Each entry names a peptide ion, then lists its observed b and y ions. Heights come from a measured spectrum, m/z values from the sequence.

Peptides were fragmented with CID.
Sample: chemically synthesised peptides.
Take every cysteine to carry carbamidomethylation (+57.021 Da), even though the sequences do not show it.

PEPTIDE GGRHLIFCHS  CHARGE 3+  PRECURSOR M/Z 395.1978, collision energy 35
941.477/1 [b8]; 913.435/1 [y7]; 781.447/1 [b7]; 776.376/2 [y6]; 663.292/18 [y5]; 634.378/4 [b6];
563.782/1 [y9++]; 550.208/67 [y4]; 539.772/18 [b9++]; 535.272/1 [y8++]; 521.294/32 [b5]; 471.242/9 [b8++];
457.221/2 [y7++]; 408.210/33 [b4]; 403.139/5 [y3]; 391.227/1 [b7++]; 332.150/6 [y5++]; 317.693/100 [b6++];
275.608/3 [y4++]; 271.151/4 [b3]; 261.151/44 [b5++]; 243.109/9 [y2]; 204.609/6 [b4++]; 202.073/1 [y3++];
136.079/1 [b3++]; 122.058/1 [y2++]; 115.050/1 [b2]; 106.050/1 [y1]

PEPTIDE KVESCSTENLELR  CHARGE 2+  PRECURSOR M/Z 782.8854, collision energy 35
1436.669/44 [y12]; 1390.652/11 [b12]; 1337.600/100 [y11]; 1277.568/40 [b11]; 1208.558/98 [y10]; 1148.525/10 [b10];
1121.526/41 [y9]; 1035.441/6 [b9]; 961.495/69 [y8]; 921.398/15 [b8]; 874.463/33 [y7]; 792.356/3 [b7];
773.415/79 [y6]; 718.838/12 [y12++]; 695.830/1 [b12++]; 691.308/8 [b6]; 669.304/3 [y11++]; 644.373/36 [y5];
639.288/2 [b11++]; 604.276/8 [b5]; 574.766/3 [b10++]; 561.266/3 [y9++]; 530.330/13 [y4]; 518.224/1 [b9++];
481.251/1 [y8++]; 461.203/1 [b8++]; 444.245/5 [b4]; 417.246/17 [y3]; 396.681/1 [b7++]; 387.211/1 [y6++];
357.213/13 [b3]; 346.158/1 [b6++]; 288.203/35 [y2]; 228.171/3 [b2]

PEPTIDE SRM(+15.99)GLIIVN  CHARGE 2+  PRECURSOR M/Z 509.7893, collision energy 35
931.539/1 [y8]; 886.518/39 [b8]; 787.449/46 [b7]; 775.438/1 [y7]; 674.365/24 [b6]; 628.403/1 [y6];
571.381/1 [y5]; 561.281/6 [b5]; 466.273/1 [y8++]; 458.297/4 [y4]; 448.197/1 [b4]; 443.763/100 [b8++];
394.228/20 [b7++]; 391.176/1 [b3]; 345.213/10 [y3]; 337.686/1 [b6++]; 281.144/1 [b5++]; 244.140/1 [b2];
232.129/19 [y2]

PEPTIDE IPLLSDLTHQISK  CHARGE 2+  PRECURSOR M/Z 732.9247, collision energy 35
1351.758/2 [y12]; 1318.737/3 [b12]; 1254.705/13 [y11]; 1231.704/17 [b11]; 1141.621/18 [y10]; 1118.620/10 [b10];
1028.537/48 [y9]; 990.562/7 [b9]; 941.505/14 [y8]; 853.503/2 [b8]; 826.478/15 [y7]; 752.455/2 [b7];
713.394/14 [y6]; 676.383/100 [y12++]; 659.872/5 [b12++]; 639.371/10 [b6]; 627.856/16 [y11++]; 616.356/4 [b11++];
612.346/12 [y5]; 571.314/7 [y10++]; 559.814/12 [b10++]; 524.344/2 [b5]; 514.772/2 [y9++]; 495.785/1 [b9++];
475.287/6 [y4]; 471.256/1 [y8++]; 437.312/5 [b4]; 357.201/1 [y6++]; 347.229/4 [y3]; 324.228/12 [b3];
234.145/4 [y2]; 211.144/3 [b2]

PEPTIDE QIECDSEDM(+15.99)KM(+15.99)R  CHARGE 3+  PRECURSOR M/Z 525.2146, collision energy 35
977.352/1 [b8]; 928.386/1 [y7]; 862.325/1 [b7]; 733.282/1 [b6]; 723.289/4 [y11++]; 712.312/1 [y5];
700.262/1 [b11++]; 666.747/71 [y10++]; 646.250/2 [b5]; 626.745/2 [b10++]; 602.226/100 [y9++]; 597.285/1 [y4];
522.210/1 [y8++]; 464.697/34 [y7++]; 450.249/1 [y3]; 421.181/7 [y6++]; 371.193/4 [b3]; 356.659/8 [y5++];
322.154/1 [y2]; 299.146/11 [y4++]; 242.150/3 [b2]; 175.119/1 [y1]

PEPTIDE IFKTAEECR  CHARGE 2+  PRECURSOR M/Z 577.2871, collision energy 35
1040.483/2 [y8]; 979.455/1 [b8]; 893.415/31 [y7]; 819.425/9 [b7]; 765.320/100 [y6]; 690.382/7 [b6];
664.272/42 [y5]; 593.235/14 [y4]; 561.340/6 [b5]; 520.745/36 [y8++]; 490.302/15 [b4]; 490.231/15 [b8++];
464.192/13 [y3]; 447.211/84 [y7++]; 410.216/1 [b7++]; 389.255/8 [b3]; 383.163/1 [y6++]; 335.150/19 [y2];
297.121/2 [y4++]; 281.173/1 [b5++]; 261.160/6 [b2]; 175.119/1 [y1]

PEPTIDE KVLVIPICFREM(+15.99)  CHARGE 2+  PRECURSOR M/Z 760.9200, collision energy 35
1392.738/2 [y11]; 1355.787/1 [b11]; 1293.669/7 [y10]; 1226.744/1 [b10]; 1180.585/7 [y9]; 1081.517/22 [y8];
1070.643/1 [b9]; 968.433/100 [y7]; 923.575/1 [b8]; 871.380/2 [y6]; 763.544/1 [b7]; 678.397/3 [b11++];
650.460/1 [b6]; 647.338/1 [y10++]; 598.265/2 [y4]; 590.796/1 [y9++]; 553.407/29 [b5]; 541.262/1 [y8++];
484.720/2 [y7++]; 462.291/1 [b8++]; 451.197/1 [y3]; 440.323/7 [b4]; 436.194/1 [y6++]; 382.276/1 [b7++];
341.255/3 [b3]; 295.096/1 [y2]; 228.171/1 [b2]